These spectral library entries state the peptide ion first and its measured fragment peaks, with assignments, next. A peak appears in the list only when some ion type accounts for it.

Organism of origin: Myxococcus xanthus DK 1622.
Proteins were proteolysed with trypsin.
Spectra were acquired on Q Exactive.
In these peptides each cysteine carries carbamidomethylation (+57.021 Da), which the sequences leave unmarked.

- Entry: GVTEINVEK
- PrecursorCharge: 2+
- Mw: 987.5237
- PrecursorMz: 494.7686
72.082 | 37% Imm-V / 74.061 | 18% Imm-T / 84.045 | 8% Imm-E-H2O / 84.081 | 11% Imm-K-NH3 / 86.097 | 41% Imm-L/I / 102.055 | 5% Imm-E / 129.102 | 100% a2 / 130.087 | 9% y1-NH3 /
147.113 | 18% y1 / 157.097 | 25% b2 / 203.102 | 13% internal TE-CO / 214.118 | 6% internal NV / 228.135 | 5% internal IN / 231.097 | 15% internal TE / 240.134 | 5% b3-H2O / 258.145 | 9% b3 /
276.155 | 6% y2 / 375.225 | 7% y3 / 458.226 | 5% internal TEIN / 489.267 | 12% y4 / 602.350 | 19% y5 / 713.383 | 3% b7 / 731.396 | 9% y6 / 832.442 | 21% y7
$$$$
Conf.: firm, 99%

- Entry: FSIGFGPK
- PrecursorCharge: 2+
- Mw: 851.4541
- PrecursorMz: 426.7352
70.066 | 3% Imm-P / 84.082 | 2% Imm-K-NH3 / 86.097 | 27% Imm-L/I / 120.081 | 100% Imm-F / 129.103 | 2% y1-H2O / 147.113 | 1% y1 / 155.082 | 2% internal GP / 207.113 | 15% a2 /
217.097 | 1% b2-H2O / 226.155 | 2% y2-H2O / 235.108 | 6% b2 / 244.166 | 8% y2 / 301.187 | 9% y3 / 448.256 | 3% y4 / 505.278 | 13% y5 / 618.361 | 12% y6 /
705.393 | 15% y7
$$$$
Conf.: firm, 99%